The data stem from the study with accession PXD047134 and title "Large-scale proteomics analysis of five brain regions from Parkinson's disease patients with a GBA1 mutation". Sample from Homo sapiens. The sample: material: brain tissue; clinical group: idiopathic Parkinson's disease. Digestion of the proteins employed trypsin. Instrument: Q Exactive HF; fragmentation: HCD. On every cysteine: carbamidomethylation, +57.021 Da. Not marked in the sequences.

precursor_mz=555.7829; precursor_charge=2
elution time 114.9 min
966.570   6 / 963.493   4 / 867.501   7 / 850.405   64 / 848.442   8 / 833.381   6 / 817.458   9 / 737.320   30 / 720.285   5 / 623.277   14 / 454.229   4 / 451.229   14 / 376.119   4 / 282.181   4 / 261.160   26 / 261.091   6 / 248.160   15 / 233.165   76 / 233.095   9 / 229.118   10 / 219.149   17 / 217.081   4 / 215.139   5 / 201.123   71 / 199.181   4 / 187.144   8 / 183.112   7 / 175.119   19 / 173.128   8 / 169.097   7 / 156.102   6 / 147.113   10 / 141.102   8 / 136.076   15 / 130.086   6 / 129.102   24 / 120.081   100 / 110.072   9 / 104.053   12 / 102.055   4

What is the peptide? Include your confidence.
FILNGDFER
Confidence in the match: 99%

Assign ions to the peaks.
102.055: imm. E
120.081: imm. F
175.119: y1
233.165: a2
261.160: b2
451.229: y3
623.277: y5
737.320: y6
833.381: y7-NH3
850.405: y7
963.493: y8

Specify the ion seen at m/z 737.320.
It is y6 at m/z 737.320: the last 6 residues (NGDFER), charge 1+.

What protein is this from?
Contactin-associated protein 1 (CNTNAP1, P78357), residues 286 to 294.

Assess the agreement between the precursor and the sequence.
The error is +0.6 ppm, given a calculated m/z of 555.7826.